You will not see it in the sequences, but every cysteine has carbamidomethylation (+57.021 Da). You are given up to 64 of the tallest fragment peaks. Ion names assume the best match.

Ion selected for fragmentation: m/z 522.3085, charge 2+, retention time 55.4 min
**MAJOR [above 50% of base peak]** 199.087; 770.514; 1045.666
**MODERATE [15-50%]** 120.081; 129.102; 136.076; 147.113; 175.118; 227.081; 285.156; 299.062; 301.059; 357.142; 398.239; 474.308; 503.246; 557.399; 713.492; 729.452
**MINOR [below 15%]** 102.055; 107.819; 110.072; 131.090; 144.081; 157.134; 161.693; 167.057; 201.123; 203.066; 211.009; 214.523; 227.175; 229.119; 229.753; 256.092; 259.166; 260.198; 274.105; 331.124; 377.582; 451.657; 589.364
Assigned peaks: 129.102 = y1-H2O | 147.113 = y1 | 203.066 = b2 | 256.092 = b3-H2O | 260.198 = y2 | 274.105 = b3 | 285.156 = internal AGGV | 331.124 = b4 | 557.399 = y5 | 713.492 = y7 | 770.514 = y8
Top candidate: [Formyl]-SSAGGVALLIK (85%)
Modifications: formylation on the N-terminus | Formula: C46H82N12O15 | Precursor error: +0.2 ppm | Intensity explained: 33% | Backbone bonds with an ion: 6 of 10 | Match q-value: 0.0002 | Source protein: Plastid lipid-associated protein/fibrillin conserved domain-containing protein (CHLRE_12g534250v5, A8IVP7) | Location: 203-213 | Taxon: Chlamydomonas reinhardtii | Observed mass: 1042.602 Da | Order not shown by the fragments: S1-S2, G5-V6, A7-L9

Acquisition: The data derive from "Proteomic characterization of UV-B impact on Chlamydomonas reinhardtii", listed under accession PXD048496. The sample is from Chlamydomonas reinhardtii. The sample: material: cells, membrane-enriched pellet; treatment: UV-B; time: 16 h; medium: High Salt Medium. The proteins had been digested by trypsin. Which instrument? Q Exactive HF.